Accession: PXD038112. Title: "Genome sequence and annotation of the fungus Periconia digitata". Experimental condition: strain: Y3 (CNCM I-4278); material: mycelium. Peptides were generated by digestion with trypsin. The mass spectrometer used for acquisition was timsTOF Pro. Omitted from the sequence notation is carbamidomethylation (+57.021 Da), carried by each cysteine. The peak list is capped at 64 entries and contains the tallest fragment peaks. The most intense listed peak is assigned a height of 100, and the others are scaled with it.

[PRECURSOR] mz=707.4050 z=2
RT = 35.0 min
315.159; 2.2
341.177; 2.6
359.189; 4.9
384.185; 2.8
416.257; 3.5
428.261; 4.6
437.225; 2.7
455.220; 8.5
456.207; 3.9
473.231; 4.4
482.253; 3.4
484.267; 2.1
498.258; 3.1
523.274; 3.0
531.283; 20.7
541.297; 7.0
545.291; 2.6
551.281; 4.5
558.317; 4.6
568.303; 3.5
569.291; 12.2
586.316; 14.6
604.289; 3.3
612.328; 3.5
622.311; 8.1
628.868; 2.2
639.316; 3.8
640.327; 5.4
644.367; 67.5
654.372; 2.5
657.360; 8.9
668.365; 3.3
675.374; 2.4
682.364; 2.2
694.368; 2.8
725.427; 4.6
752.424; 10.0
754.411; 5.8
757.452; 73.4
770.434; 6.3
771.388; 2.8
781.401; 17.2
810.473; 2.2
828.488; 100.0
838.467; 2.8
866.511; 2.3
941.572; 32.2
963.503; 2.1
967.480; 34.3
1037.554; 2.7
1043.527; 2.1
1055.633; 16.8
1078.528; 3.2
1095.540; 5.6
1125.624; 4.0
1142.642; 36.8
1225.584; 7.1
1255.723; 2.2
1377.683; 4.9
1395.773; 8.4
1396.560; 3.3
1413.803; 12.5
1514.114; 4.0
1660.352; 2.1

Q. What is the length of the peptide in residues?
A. It contains 14 residues.

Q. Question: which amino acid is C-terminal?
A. Arginine, symbol R.

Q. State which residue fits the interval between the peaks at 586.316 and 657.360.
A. The peaks are 71.044 apart, matching alanine (A) with residue mass 71.037.

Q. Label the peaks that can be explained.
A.
341.177  b4-H2O
359.189  b4
416.257  y4
455.220  b5-H2O
456.207  b5-NH3
473.231  b5
531.283  y5
558.317  a6
568.303  b6-H2O
569.291  b6-NH3
586.316  b6
640.327  b7-NH3
644.367  y6
657.360  b7
752.424  b8-H2O
757.452  y7
770.434  b8
810.473  y8-H2O
828.488  y8
941.572  y9
1125.624  y11-NH3
1142.642  y11
1255.723  y12
1413.803  precursor

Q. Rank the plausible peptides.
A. ASISNLAIIDAVAR (near certain, 99%)

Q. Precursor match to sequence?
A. That is an error of -2.3 ppm, since the calculated m/z is 707.4066.

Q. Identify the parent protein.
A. S-adenosyl-L-methionine-dependent methyltransferase (PDIGIT_LOCUS75, A0A9W4U170), residues 111 to 124.

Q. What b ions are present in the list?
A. b4, b5, b6, b7 and b8.